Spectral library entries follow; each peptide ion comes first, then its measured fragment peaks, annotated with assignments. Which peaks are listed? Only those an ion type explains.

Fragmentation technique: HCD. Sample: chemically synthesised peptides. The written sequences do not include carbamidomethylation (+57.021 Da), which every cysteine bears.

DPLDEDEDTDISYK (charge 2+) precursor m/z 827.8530
147.112	10	y1+
185.091	12	a2+
213.087	29	b2+
310.175	18	y2+
326.171	48	b3+
397.208	55	y3+
441.199	57	b4+
510.291	19	y4+
570.239	41	b5+
625.315	9	y5+
685.264	18	b6+
721.817	22	y12++
726.358	14	y6+
770.340	35	y13++
814.311	20	b7+
818.849	89	parent-H2O++
841.384	20	y7+
929.333	7	b8+
970.427	23	y8+
1085.464	53	y9+
1145.414	12	b10+
1196.495	8	y10-H2O+
1214.512	58	y10+
1258.499	27	b11+
1329.536	100	y11+
1345.537	7	b12+
1442.605	17	y12+
P(correct): 99%

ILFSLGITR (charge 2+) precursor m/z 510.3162
120.081	17	immonium F
158.092	2	y1-NH3+
175.119	9	y1+
199.180	63	a2+
201.123	1	internal-SL
207.113	4	internal-FS-CO
227.175	26	b2+
233.165	5	internal-LF-CO
235.108	4	internal-FS
258.145	3	internal-SLG
259.140	8	y2-NH3+
261.160	2	internal-LF
272.160	1	internal-GIT
276.167	3	y2+
330.181	5	internal-LFS-H2O
348.192	2	internal-LFS
371.229	1	internal-SLGI
372.225	2	y3-NH3+
374.245	1	b3+
389.251	2	y3+
405.213	4	internal-FSLG
429.246	3	y4-NH3+
443.267	1	b4-H2O+
446.272	26	y4+
542.329	2	y5-NH3+
559.357	17	y5+
628.379	2	y6-H2O+
629.367	1	y6-NH3+
646.388	42	y6+
775.446	5	y7-H2O+
776.438	4	y7-NH3+
793.457	100	y7+
906.541	18	y8+
P(correct): 99%

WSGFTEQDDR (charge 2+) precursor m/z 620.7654
120.081	9	immonium F
159.092	66	immonium W
175.119	11	y1+
246.124	16	a2+
249.123	2	internal-FT
256.108	2	b2-H2O+
274.119	34	b2+
290.146	22	y2+
292.130	2	internal-SGF
306.144	2	internal-GFT
313.129	12	b3-H2O+
331.140	8	b3+
382.163	3	y6++
405.173	14	y3+
450.214	13	a4+
475.202	6	y8-H2O++
478.207	4	b4+
533.232	29	y4+
561.245	3	b5-H2O+
611.757	14	parent-H2O++
612.254	34	parent-NH3++
644.262	5	y5-H2O+
662.274	33	y5+
745.313	2	y6-H2O+
746.302	2	y6-NH3+
763.322	59	y6+
910.390	21	y7+
949.399	4	y8-H2O+
951.380	3	b8+
967.411	100	y8+
1036.438	6	y9-H2O+
1054.444	64	y9+
P(correct): 99%

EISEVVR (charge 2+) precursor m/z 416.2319
175.119	15	y1+
189.087	8	internal-SE-CO
199.071	8	internal-SE-H2O
201.124	1	internal-IS
215.139	53	a2+
217.082	20	internal-SE
225.124	8	b2-H2O+
243.134	5	b2+
257.161	2	y2-NH3+
274.187	25	y2+
286.164	9	y5-H2O++
295.169	11	y5++
312.156	9	b3-H2O+
316.150	4	internal-SEV
356.229	1	y3-NH3+
373.256	52	y3+
441.198	4	b4-H2O+
484.288	5	y4-H2O+
502.299	20	y4+
571.321	5	y5-H2O+
589.331	100	y5+
702.415	2	y6+
P(correct): 99%

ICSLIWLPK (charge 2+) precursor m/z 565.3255
129.102	3	y1-H2O+
147.113	3	y1+
201.123	3	internal-SL
244.165	27	y2+
246.127	14	a2+
274.121	54	b2+
343.145	4	b3-H2O+
357.250	9	y3+
361.153	6	b3+
419.762	7	y7-H2O++
456.228	3	b4-H2O+
474.238	7	b4+
499.781	3	y8-H2O++
508.782	29	y8++
543.328	12	y4+
556.321	7	parent-H2O++
587.326	5	b5+
656.413	16	y5+
769.495	9	y6+
773.401	6	b6+
856.528	100	y7+
886.482	3	b7+
1016.558	33	y8+
P(correct): 99%